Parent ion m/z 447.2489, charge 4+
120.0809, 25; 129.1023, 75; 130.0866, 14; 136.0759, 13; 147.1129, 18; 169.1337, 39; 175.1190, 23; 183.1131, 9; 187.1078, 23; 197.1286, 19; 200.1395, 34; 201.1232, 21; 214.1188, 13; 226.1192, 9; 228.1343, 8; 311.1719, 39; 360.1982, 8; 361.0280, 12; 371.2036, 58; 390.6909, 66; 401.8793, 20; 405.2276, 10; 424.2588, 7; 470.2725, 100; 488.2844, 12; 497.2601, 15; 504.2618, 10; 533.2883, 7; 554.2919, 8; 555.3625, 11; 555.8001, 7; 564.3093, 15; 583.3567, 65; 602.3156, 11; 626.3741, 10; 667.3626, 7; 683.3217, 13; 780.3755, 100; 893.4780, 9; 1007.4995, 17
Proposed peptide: RVDVLPVNLPGEHGQR
Confidence: low
Alternative assignments: RVDVIPVNLPGEHGQR - low
Fragment ions (first sequence): 470.2725 is b4, 780.3755 is y7, 390.6909 is y7^2, 583.3567 is b5, 371.2036 is b3, 311.1719 is int PVN, 169.1337 is int PV-28, 200.1395 is int NL-28, 120.0809 is b2-17^2, 175.1190 is y1, 401.8793 is y11^3, 197.1286 is int PV, 1007.4995 is y9, 497.2601 is y4, 214.1188 is int VN, 683.3217 is y6, 602.3156 is y11^2, 555.3625 is a5, 360.1982 is y3, 228.1343 is int NL, 424.2588 is int LPVN

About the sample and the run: Conditions of this sample: strain: H9c2. The protein sample was treated with trypsin for digestion. Method used for fragmentation: HCD.